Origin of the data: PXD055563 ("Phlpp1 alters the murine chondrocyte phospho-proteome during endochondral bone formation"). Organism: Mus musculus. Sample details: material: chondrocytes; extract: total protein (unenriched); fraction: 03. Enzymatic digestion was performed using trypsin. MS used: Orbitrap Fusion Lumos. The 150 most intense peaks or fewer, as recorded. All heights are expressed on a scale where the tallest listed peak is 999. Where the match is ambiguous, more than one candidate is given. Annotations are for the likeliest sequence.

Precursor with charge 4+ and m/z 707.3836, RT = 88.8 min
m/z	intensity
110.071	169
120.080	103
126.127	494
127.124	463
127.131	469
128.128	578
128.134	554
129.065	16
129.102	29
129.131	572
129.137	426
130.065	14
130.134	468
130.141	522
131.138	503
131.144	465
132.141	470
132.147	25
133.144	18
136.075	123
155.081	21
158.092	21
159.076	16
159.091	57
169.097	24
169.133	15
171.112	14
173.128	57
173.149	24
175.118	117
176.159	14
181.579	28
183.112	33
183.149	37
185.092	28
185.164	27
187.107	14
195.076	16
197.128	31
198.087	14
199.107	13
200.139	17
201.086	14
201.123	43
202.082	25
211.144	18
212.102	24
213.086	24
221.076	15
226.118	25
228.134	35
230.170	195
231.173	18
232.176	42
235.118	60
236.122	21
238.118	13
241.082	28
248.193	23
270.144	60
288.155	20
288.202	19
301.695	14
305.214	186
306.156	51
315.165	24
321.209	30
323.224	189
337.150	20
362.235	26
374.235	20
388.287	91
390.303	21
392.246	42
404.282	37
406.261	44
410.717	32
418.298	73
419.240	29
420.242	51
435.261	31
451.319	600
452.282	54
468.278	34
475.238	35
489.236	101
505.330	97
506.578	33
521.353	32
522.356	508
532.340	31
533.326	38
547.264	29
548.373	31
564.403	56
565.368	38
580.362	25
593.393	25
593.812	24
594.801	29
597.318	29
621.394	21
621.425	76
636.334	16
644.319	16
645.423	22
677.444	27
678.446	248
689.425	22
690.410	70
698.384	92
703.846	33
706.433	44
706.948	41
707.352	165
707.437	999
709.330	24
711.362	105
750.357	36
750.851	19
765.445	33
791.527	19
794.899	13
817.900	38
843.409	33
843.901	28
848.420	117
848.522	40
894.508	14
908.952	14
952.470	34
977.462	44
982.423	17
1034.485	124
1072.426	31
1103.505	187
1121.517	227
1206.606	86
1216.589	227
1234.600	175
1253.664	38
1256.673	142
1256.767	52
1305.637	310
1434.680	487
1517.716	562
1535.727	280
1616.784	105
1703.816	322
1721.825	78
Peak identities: 110.071 [imm(H)], 126.127 [reporter], 127.124 [reporter], 127.131 [reporter], 128.128 [reporter], 128.134 [reporter], 129.131 [reporter], 129.137 [reporter], 130.134 [reporter], 130.141 [reporter], 131.138 [reporter], 131.144 [reporter], 132.141 [reporter], 132.147 [reporter], 133.144 [reporter], 136.075 [imm(Y)], 169.097 [internal-VS-H2O], 171.112 [internal-LG], 173.128 [internal-SL-CO], 183.112 [internal-SL-H2O], 187.107 [internal-VS], 200.139 [internal-NL-CO], 201.086 [internal-AE], 201.123 [internal-SL], 202.082 [internal-SN], 228.134 [internal-NL], 270.144 [internal-TVS-H2O], 288.155 [internal-TVS], 305.214 [intact tag], 315.165 [internal-ISN], 451.319 [y1], 468.278 [b1], 489.236 [b5^2], 505.330 [y2-NH3], 522.356 [y2], 597.318 [b2], 621.425 [y3], 644.319 [b9-H2O^2], 678.446 [y4], 709.330 [b10-NH3^2], 711.362 [b3], 791.527 [y5], 817.900 [b12^2], 848.420 [b4], 908.952 [b14-H2O^2], 952.470 [b15-H2O^2], 977.462 [b5], 1034.485 [b6], 1103.505 [b7-H2O], 1121.517 [b7], 1206.606 [a8], 1216.589 [b8-H2O], 1234.600 [b8], 1305.637 [b9], 1434.680 [b10], 1517.716 [b11-H2O], 1535.727 [b11], 1616.784 [b12-H2O], 1703.816 [b13-H2O], 1721.825 [b13]
Peptide candidates: {"[TMTpro]-YENHEGSLAETVSISNLGVAK[TMTpro]": 0.99}
Modified residues: a TMTpro tag on the N-terminus and a TMTpro tag on K21
Molecular formula: C111[13C]14H202N28[15N]4O41
Calculated monoisotopic mass: 2825.5056 Da
Precursor mass error: -0.1 ppm
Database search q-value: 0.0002
From protein: Cation-independent mannose-6-phosphate receptor (Igf2r, Q07113)
Precursor neutral mass: 2825.505 Da
Stretches of unproven order: I14-N16